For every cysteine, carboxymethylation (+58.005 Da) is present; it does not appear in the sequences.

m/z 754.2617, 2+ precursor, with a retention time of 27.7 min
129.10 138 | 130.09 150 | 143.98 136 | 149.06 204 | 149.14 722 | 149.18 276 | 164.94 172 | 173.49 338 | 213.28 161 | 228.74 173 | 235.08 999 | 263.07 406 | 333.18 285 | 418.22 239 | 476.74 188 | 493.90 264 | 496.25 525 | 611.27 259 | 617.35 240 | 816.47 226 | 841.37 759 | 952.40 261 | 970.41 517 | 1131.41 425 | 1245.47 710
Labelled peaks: y3+ = 333.18, y4+ = 496.25, y5+ = 611.27, y7+ = 841.37, y8+ = 970.41, y10+ = 1245.47, b2+ = 263.07, y1-H2O+ = 129.10, y1-NH3+ = 130.09, y8-H2O+ = 952.40, a2+ = 235.08
Candidate: TCNCETEDYGEK - 99%
Mods: only the fixed ones
Elemental formula: C58H86N14O29S2
Error: -2.5 ppm
Measured neutral mass: 1506.509 Da
Residues the ladder does not order: T1-C2, N3-C4, T6-E7, G10-K12

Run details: The biological material was derived from Mus musculus. Sample conditions: material: CD4+ T cells. The protein sample was treated with trypsin for digestion. Spectra from Orbitrap Fusion.